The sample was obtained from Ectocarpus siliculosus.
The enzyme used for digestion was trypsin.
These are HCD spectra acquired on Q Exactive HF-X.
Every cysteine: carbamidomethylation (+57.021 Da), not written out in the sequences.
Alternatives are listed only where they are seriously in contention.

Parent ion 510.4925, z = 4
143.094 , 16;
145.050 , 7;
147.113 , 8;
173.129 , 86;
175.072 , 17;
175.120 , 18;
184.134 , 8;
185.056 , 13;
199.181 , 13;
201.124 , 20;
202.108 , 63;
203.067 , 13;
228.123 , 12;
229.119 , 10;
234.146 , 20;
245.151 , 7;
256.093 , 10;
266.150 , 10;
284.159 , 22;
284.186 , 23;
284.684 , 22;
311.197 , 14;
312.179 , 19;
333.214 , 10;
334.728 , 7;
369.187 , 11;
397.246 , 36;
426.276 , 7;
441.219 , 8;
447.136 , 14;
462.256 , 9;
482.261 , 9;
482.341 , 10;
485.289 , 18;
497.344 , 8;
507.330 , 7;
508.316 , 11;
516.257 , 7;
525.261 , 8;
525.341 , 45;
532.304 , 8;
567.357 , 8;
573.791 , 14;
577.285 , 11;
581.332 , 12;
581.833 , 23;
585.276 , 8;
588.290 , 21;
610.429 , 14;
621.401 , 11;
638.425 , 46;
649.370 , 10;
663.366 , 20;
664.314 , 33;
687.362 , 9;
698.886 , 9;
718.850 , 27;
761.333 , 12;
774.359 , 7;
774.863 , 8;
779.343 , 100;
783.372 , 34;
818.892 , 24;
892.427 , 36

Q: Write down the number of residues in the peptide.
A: Residue count: 17.

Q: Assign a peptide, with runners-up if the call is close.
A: SLDSAESTREFEVFEHR [99%]

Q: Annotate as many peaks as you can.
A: y(1) = 175.120 | y(2) = 312.179 | y(3) = 441.219 | y(4) = 588.290 | y(5) = 687.362 | y(11)++ = 718.850 | y(12)++ = 783.372 | y(13)++ = 818.892 | b(2) = 201.124 | y(12)-NH3++ = 774.863 | a(2) = 173.129
Probable second peptide in the scan: KLPSVLIDSDEVSK (3+, m/z 510.62): y(1) = 147.113 | y(2) = 234.146 | y(3) = 333.214 | y(4) = 462.256 | b(5) = 525.341 | y(5) = 577.285 | b(6) = 638.425 | y(6) = 664.314 | y(7) = 779.343 | y(8) = 892.427